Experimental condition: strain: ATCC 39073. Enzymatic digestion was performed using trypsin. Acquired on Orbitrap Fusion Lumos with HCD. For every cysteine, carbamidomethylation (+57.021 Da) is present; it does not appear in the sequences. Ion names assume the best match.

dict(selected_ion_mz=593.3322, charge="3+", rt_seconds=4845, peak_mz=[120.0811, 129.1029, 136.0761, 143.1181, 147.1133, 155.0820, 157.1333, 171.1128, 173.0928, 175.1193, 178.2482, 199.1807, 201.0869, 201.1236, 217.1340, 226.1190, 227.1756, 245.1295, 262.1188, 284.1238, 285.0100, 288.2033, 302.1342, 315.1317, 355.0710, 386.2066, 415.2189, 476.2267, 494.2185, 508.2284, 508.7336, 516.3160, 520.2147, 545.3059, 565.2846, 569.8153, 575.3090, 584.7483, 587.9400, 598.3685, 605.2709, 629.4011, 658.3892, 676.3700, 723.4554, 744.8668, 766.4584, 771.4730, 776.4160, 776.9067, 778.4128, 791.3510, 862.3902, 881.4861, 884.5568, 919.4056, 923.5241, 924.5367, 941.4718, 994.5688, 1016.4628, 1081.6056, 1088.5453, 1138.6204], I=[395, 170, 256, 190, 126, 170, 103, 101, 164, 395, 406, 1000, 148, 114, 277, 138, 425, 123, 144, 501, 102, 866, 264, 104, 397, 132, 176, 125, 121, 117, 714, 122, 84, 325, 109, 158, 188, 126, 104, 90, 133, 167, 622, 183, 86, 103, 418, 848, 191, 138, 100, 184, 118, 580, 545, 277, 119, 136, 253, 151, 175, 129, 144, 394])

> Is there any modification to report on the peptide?
Yes, the peptide has deamidation on N11.

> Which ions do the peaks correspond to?
* 175.1193 = y(1) +R
* 288.2033 = y(2) +L
* 516.3160 = y(4) +LD
* 629.4011 = y(5) +L
* 766.4584 = y(6) +H
* 881.4861 = y(7) +N[+0.9840]
* 994.5688 = y(8) +I
* 1081.6056 = y(9) +S
* 1138.6204 = y(10) +G
* 569.8153 = y(10)^2
* 676.3700 = y(13)^2 +GGV
* 776.4160 = y(15)^2 +AE
* 227.1756 = b(2) +II
* 386.2066 = y(3)-NH3
* 199.1807 = a(2)
* 315.1317 = internal AEGG

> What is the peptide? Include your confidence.
IIAEGGVGSIN[+0.9840]HLLDLR (0.99)

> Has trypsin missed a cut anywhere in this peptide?
Zero.

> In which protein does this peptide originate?
Purine phosphorylase, family 2 (Moth_1847, Q2RHE2), residues 96 to 112.

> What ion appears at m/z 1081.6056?
m/z 1081.6056 is assigned as y(9), that is, the last 9 residues (SINHLLDLR), charge 1+.

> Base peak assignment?
The ion a(2) accounts for m/z 199.1807: the first 2 residues (II), charge 1+, minus CO.